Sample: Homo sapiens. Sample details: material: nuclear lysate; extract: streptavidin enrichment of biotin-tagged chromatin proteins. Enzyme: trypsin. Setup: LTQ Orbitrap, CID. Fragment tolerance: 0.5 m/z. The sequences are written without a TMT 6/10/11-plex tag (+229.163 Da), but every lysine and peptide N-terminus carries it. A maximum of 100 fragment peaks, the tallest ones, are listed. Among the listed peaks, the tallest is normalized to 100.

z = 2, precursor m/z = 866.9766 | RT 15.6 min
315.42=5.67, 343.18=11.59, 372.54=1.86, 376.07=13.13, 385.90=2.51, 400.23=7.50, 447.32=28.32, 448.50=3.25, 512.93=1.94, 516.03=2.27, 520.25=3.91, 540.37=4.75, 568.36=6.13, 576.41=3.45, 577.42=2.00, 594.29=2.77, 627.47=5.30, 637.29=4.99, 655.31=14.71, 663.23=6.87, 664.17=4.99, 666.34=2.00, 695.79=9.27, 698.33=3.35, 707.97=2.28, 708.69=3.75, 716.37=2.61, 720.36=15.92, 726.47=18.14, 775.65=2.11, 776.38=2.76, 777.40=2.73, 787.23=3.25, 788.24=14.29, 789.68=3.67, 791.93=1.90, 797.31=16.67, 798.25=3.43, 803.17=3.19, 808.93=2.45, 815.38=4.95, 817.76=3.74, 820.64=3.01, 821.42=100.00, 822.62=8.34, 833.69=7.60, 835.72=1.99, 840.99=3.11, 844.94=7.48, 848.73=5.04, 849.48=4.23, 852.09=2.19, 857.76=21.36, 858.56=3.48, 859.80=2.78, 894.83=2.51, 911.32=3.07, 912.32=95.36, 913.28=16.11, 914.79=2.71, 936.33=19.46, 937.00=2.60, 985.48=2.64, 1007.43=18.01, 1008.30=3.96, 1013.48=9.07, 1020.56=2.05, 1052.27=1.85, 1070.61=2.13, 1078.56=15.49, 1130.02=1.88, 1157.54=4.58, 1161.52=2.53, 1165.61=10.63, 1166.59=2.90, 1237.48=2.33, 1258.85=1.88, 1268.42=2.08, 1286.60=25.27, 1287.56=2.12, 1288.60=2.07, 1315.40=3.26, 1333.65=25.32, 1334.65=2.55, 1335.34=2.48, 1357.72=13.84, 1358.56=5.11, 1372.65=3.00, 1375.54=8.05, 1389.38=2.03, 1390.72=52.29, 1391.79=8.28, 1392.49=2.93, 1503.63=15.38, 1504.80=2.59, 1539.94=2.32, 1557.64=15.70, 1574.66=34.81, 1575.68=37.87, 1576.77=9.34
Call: LGPASAADTGSEAK
How sure: 99%
Intensity explained: 68%
Taxon: Homo sapiens
Precursor neutral mass: 1731.939 Da
Order not shown by the fragments: P3-A4
Assignments:
343.18,b1
376.07,y1
400.23,b2
447.32,y2
448.50,y2 iso1
540.37,a4
568.36,b4
576.41,y3
627.47,a5
637.29,b5-H2O
655.31,b5
663.23,y4
695.79,y13²⁺
698.33,a6
720.36,y5
726.47,b6
797.31,b7
798.25,b7 iso1
821.42,y6
857.76,parent-H2O²⁺
912.32,b8
913.28,b8 iso1
936.33,y7
985.48,a9
1007.43,y8
1008.30,y8 iso1
1013.48,b9
1070.61,b10
1078.56,y9
1157.54,b11
1165.61,y10
1166.59,y10 iso1
1286.60,b12
1287.56,b12 iso1
1333.65,y12
1334.65,y12 iso1
1357.72,b13
1358.56,b13 iso1
1372.65,y13-H2O
1390.72,y13
1391.79,y13 iso1